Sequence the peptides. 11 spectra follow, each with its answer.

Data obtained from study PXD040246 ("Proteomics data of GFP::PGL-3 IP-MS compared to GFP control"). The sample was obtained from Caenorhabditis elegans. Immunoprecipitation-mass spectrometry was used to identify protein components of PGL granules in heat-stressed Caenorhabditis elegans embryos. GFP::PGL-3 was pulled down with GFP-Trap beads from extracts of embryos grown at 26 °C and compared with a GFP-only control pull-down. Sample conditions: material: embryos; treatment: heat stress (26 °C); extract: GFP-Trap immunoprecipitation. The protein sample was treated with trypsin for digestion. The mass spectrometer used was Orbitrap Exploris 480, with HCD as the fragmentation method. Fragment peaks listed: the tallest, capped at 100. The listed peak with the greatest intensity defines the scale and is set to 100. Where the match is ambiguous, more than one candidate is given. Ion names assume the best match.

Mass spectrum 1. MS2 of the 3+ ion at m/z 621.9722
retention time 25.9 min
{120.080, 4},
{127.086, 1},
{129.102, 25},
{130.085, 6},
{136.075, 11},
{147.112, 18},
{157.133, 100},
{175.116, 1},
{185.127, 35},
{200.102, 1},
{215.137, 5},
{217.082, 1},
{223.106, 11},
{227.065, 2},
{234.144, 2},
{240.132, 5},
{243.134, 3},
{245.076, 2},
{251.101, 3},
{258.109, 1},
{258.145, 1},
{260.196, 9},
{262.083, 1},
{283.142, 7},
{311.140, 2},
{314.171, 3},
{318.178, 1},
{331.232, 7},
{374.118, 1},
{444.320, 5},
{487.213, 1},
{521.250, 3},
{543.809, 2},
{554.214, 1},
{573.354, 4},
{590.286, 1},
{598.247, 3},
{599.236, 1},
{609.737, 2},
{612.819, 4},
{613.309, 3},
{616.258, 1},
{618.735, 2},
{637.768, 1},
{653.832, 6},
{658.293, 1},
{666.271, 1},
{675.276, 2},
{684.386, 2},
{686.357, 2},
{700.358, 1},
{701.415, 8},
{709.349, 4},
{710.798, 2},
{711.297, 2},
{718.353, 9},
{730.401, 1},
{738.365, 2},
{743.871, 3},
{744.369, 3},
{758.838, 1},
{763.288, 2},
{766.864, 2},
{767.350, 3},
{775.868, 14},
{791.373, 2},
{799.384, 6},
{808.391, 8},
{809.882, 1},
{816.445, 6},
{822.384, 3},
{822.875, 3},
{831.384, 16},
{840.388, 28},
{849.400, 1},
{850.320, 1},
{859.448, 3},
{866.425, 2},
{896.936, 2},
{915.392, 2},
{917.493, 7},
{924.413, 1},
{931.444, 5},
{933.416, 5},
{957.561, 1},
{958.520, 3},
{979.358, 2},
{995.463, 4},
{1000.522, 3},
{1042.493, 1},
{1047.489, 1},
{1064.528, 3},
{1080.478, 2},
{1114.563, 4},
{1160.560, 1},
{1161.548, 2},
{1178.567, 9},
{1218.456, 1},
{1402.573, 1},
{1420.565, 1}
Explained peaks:
y1-H2O	129.102
y1-NH3	130.085
y1	147.112
a2	157.133
b2	185.127
LE-CO internal	215.137
TD internal	217.082
ED-H2O internal	227.065
EK-H2O internal	240.132
LE internal	243.134
ED internal	245.076
QE internal	258.109
EK internal	258.145
y2	260.196
NM[Oxidation] internal	262.083
b3	314.171
y3	331.232
EDE internal	374.118
y4	444.320
DEKN internal	487.213
y5	573.354
b11-NH3++	637.768
y11++	653.832
y6-NH3	684.386
y12-CH4SO++	686.357
y6	701.415
y12-H2O++	709.349
b12++	710.798
b12++ iso1	711.297
y12++	718.353
y13-CH4SO++	743.871
y13-CH4SO++ iso1	744.369
b13-NH3++	758.838
y13-H2O++	766.864
b13++	767.350
y13++	775.868
y14-CH4SO++	808.391
y7	816.445
y14-H2O++	831.384
y14++	840.388
y15++	896.936
y8	917.493
y9-CH4SO	1000.522
y9-NH3	1047.489
y9	1064.528
y10-CH4SO	1114.563
y10-H2O	1160.560
y10-NH3	1161.548
y10	1178.567
b12-H2O	1402.573
b12	1420.565
Possible identities:
* ALEDEKNM[Oxidation]TDQELAIK | almost certain, 99%
Cleavages seen: 15 of 15; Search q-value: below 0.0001

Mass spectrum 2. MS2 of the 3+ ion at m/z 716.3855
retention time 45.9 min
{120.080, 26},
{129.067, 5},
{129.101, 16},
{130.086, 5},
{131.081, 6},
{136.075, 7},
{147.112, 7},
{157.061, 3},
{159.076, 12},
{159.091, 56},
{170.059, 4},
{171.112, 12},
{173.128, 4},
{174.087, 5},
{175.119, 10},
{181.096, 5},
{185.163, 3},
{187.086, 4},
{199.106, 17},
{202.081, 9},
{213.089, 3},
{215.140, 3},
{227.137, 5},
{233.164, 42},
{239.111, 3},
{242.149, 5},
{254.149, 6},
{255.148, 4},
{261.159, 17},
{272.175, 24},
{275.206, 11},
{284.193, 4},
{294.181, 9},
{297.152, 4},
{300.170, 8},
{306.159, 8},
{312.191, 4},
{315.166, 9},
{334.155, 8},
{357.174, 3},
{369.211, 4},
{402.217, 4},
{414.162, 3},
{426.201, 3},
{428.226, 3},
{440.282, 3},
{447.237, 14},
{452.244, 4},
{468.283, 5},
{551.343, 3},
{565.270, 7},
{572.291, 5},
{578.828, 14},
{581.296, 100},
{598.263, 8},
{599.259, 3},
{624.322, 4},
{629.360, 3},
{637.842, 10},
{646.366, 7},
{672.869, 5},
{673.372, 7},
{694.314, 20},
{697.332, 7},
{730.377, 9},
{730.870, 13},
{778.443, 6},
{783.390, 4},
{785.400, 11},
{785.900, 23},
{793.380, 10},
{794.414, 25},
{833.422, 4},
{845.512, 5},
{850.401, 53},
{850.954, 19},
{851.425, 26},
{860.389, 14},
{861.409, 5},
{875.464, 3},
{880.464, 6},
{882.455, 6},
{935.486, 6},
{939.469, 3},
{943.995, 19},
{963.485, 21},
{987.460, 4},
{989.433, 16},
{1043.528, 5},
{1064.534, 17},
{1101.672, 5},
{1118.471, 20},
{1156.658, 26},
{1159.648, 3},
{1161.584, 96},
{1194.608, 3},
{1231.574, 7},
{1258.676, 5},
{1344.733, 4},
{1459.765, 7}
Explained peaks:
F immonium	120.080
y1-H2O	129.101
y1-NH3	130.086
y1	147.112
W immonium	159.091
a2	233.164
b2	261.159
y2	275.206
IQD internal	357.174
WIQ internal	428.226
b3	447.237
y10++	578.828
y11++	629.360
y12++	672.869
y12++ iso1	673.372
y13++	730.377
b6-H2O	785.400
y14-NH3++	785.900
y14++	794.414
y7	845.512
y15++	850.954
y16-NH3++	935.486
y16++	943.995
y10	1156.658
y12	1344.733
y13	1459.765
Possible identities:
* LFWIQDSTPDVDKDLVKK | almost certain, 99%
Cleavages seen: 10 of 17; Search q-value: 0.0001

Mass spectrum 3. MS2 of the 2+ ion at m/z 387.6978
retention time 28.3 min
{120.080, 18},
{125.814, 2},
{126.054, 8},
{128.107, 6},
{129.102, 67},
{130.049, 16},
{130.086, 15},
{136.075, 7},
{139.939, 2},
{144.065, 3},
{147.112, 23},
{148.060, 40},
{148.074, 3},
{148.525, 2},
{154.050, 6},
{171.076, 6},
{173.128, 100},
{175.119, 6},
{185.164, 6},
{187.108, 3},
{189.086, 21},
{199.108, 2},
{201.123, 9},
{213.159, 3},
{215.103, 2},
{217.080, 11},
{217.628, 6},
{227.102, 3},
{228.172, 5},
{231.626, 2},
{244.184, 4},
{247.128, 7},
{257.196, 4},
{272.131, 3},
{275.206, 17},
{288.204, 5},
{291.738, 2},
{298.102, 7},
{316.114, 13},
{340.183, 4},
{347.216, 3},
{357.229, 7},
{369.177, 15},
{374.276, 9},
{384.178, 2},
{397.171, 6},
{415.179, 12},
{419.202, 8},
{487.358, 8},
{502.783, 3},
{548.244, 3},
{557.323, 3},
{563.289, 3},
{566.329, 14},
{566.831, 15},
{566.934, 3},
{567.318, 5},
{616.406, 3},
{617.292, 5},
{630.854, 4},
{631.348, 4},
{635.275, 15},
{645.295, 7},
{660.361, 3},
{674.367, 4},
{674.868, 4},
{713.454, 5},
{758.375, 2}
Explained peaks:
y1-H2O	130.049
y1	148.060
y2	247.128
b3-H2O	298.102
b3	316.114
b4-H2O	397.171
b4	415.179
Possible identities:
* EADVIVE | highly likely, 85%
* none of these | less likely, 15%
Cleavages seen: 4 of 6; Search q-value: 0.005

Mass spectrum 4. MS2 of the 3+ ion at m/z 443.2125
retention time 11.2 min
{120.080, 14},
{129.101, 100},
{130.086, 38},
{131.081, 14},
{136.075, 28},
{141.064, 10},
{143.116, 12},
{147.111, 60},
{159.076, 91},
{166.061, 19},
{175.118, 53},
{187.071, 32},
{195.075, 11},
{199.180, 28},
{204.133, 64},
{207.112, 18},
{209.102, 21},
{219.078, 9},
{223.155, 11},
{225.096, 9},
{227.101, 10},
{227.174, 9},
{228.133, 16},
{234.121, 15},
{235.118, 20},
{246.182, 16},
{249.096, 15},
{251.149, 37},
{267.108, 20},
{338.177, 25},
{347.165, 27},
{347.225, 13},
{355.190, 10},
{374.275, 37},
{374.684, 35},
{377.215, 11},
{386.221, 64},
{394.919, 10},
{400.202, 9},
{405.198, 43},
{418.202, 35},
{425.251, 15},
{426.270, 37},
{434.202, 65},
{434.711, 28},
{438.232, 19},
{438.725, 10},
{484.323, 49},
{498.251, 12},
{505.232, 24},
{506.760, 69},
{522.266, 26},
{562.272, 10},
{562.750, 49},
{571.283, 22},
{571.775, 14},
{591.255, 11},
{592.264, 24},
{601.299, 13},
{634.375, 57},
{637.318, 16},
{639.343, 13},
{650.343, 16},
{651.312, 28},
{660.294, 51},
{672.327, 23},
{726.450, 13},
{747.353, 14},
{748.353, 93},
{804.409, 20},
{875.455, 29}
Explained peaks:
y1-H2O	129.101
y1-NH3	130.086
y1	147.111
a2	159.076
b2	187.071
y2	204.133
y9+++	338.177
y8++	438.232
y9-NH3++	498.251
b9++	505.232
y9++	506.760
y10-H2O++	562.272
b10++	562.750
y10++	571.283
b11++	591.255
y7	804.409
y8	875.455
Possible identities:
* DAEHALDRTDGK | almost certain, 99%
Cleavages seen: 7 of 11; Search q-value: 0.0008

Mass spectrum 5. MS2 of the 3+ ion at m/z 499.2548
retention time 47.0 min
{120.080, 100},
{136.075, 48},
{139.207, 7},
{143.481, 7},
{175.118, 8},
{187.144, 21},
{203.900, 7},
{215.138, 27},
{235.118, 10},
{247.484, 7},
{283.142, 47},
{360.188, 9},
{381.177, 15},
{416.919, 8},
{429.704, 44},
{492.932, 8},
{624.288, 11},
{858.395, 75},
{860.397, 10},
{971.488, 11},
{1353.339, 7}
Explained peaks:
F immonium	120.080
Y immonium	136.075
y1	175.118
TI-CO internal	187.144
TI internal	215.138
PH internal	235.118
a2	283.142
y6++	381.177
y7++	429.704
y5	624.288
y7	858.395
y8	971.488
Possible identities:
* FYTIIPHNFGMR | highly likely, 90%
Cleavages seen: 5 of 11; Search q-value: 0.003

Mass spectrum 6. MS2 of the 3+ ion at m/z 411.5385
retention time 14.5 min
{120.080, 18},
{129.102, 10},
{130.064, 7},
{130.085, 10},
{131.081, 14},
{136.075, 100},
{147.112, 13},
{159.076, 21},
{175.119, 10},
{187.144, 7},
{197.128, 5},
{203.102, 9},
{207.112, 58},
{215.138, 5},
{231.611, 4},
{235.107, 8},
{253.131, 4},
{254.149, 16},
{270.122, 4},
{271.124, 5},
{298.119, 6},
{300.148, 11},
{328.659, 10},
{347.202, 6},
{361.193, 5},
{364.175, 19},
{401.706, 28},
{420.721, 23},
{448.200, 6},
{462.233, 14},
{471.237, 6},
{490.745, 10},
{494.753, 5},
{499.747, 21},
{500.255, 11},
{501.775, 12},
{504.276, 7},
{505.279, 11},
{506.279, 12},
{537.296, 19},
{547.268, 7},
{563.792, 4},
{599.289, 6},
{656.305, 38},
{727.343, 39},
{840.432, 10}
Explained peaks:
GT-CO internal	131.081
Y immonium	136.075
GT internal	159.076
y1	175.119
TL-CO internal	187.144
TL-H2O internal	197.128
a2	207.112
TL internal	215.138
b2	235.107
y5++	300.148
y6++	328.659
y3	347.202
y7++	364.175
y8++	420.721
y4	462.233
y9++	471.237
y10-H2O++	490.745
y10++	499.747
y5	599.289
y6	656.305
y7	727.343
y8	840.432
Possible identities:
* AYGTLAGHDATR | almost certain, 99%
Cleavages seen: 9 of 11; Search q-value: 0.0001

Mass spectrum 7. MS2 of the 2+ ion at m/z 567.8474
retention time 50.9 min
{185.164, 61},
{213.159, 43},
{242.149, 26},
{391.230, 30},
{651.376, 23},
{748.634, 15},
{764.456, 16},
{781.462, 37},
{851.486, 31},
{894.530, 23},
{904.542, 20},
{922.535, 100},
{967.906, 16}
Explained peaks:
a2	185.164
b2	213.159
y5	651.376
y6	764.456
y7	851.486
y8-H2O	904.542
y8	922.535
Possible identities:
* VLASLLTVYR | highly likely, 90%
Cleavages seen: 4 of 9; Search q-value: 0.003

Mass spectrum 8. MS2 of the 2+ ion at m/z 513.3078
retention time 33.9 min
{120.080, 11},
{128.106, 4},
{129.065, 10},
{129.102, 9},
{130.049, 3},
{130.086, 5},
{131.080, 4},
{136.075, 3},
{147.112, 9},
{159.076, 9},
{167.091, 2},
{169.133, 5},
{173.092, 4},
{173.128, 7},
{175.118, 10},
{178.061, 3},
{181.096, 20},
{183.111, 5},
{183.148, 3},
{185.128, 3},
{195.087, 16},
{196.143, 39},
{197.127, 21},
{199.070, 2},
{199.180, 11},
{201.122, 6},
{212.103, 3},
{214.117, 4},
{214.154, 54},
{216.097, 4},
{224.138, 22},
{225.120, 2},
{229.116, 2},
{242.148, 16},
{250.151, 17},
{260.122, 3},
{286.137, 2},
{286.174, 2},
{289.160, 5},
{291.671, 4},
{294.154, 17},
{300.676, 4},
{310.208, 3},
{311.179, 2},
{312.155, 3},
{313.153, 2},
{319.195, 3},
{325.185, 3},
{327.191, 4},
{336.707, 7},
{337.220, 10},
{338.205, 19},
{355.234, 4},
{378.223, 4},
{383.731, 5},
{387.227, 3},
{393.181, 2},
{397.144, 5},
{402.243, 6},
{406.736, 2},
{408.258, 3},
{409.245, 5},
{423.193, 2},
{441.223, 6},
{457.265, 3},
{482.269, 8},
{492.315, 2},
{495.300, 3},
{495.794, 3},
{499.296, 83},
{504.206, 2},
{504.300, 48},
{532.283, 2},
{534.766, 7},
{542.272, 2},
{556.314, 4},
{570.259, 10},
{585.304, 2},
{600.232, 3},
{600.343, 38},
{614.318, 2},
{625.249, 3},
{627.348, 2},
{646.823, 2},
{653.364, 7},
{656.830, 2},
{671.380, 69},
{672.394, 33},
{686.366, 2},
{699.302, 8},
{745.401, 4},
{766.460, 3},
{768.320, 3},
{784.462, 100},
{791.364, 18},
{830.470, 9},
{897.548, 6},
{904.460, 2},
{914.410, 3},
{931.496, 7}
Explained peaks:
AT internal	173.092
y1	175.118
LA internal	185.128
PN internal	212.103
a2	214.154
b2-H2O	224.138
b2-NH3	225.120
b2	242.148
y4++	250.151
LAT internal	286.174
y5-H2O++	291.671
y5++	300.676
PNL internal	325.185
y6-H2O++	327.191
b3-H2O	337.220
b3-NH3	338.205
b3	355.234
y7-H2O++	383.731
y3	402.243
b4-H2O	408.258
b4-NH3	409.245
y4-NH3	482.269
y4	499.296
precursor-H2O++	504.300
y5	600.343
y6-H2O	653.364
y6	671.380
y7-H2O	766.460
y7	784.462
y8	897.548
Possible identities:
* QILATPNLR | almost certain, 99%
Cleavages seen: 7 of 8; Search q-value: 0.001

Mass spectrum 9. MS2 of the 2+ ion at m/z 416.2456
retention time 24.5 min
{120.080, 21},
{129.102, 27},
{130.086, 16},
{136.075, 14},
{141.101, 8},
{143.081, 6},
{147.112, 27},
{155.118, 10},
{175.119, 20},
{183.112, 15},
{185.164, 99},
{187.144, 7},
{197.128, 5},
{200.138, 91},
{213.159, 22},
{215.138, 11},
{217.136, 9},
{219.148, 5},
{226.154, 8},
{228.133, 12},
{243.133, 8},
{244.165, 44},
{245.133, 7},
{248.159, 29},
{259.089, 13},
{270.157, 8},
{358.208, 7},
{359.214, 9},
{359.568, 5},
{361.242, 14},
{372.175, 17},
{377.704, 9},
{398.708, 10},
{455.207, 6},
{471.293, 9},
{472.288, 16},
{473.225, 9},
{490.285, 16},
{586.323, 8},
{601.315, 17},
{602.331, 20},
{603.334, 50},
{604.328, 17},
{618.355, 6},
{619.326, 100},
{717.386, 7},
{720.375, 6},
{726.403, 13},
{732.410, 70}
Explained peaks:
y1-H2O	129.102
y1-NH3	130.086
y1	147.112
a2	185.164
LT-CO internal	187.144
LT-H2O internal	197.128
b2	213.159
LT internal	215.138
LE internal	243.133
y2	248.159
EE internal	259.089
y3	361.242
LEE internal	372.175
EELT internal	473.225
y4	490.285
y5-H2O	601.315
y5	619.326
y6	732.410
Possible identities:
* VLEELTK | almost certain, 99%
Cleavages seen: 6 of 6; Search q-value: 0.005

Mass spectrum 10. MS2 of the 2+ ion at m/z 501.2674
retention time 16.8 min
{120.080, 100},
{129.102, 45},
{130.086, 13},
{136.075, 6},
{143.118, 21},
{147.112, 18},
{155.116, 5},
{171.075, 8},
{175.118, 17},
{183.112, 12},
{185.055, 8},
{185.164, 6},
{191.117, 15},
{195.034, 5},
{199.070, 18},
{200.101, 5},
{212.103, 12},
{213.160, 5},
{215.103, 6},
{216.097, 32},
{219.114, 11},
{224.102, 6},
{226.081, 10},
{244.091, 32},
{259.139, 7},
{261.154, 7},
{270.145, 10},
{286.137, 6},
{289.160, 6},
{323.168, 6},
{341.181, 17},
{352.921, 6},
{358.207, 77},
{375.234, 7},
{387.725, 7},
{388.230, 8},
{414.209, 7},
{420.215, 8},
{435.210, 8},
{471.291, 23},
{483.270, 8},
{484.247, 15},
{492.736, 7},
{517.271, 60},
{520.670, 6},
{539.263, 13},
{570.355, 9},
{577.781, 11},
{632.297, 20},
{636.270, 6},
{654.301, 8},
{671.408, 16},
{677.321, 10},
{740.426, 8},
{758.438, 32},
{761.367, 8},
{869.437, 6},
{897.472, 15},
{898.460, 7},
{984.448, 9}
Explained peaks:
y1-H2O	129.102
y1-NH3	130.086
y1	147.112
a2	216.097
b2-H2O	226.081
b2	244.091
y2	261.154
y3-NH3	341.181
y3	358.207
y4	471.291
y5	570.355
y6	671.408
y7-H2O	740.426
y7	758.438
Possible identities:
* NESTVLPNK | almost certain, 99%
Cleavages seen: 7 of 8; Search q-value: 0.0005

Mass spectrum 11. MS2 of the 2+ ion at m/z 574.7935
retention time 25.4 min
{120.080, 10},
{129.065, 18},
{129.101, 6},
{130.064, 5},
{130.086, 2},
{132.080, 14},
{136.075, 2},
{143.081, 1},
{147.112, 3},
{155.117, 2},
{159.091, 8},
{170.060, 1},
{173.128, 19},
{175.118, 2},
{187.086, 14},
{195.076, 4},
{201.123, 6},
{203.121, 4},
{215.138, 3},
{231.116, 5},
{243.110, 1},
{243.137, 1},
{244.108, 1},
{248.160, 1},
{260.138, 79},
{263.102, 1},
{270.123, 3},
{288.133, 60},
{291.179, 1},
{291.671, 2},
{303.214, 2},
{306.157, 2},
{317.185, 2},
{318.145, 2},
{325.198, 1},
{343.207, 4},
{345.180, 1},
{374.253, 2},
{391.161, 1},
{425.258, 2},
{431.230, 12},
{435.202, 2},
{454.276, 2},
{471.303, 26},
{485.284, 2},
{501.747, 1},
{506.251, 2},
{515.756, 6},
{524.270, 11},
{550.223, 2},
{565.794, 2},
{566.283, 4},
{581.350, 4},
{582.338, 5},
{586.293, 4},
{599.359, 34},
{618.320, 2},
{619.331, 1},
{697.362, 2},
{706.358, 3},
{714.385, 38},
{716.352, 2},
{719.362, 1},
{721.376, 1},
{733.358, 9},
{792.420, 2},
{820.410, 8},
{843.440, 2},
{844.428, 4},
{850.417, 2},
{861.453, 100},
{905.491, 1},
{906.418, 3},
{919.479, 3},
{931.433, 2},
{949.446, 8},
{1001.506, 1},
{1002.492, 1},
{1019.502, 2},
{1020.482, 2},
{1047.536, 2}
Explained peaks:
F immonium	120.080
y1-H2O	129.101
y1-NH3	130.086
y1	147.112
W immonium	159.091
a2	260.138
FD internal	263.102
b2-H2O	270.123
b2	288.133
y5-NH3++	291.671
y2	303.214
PAR internal	325.198
y3	374.253
FDQ internal	391.161
y7++	431.230
b3	435.202
y4-NH3	454.276
y4	471.303
b8++	501.747
y8-NH3++	515.756
y8++	524.270
b4	550.223
precursor-H2O++	565.794
precursor-NH3++	566.283
y5-NH3	582.338
y5	599.359
y6-NH3	697.362
y6	714.385
y7-H2O	843.440
y7-NH3	844.428
y7	861.453
y8	1047.536
Possible identities:
* TWFDQPARK | almost certain, 99%
Cleavages seen: 8 of 8; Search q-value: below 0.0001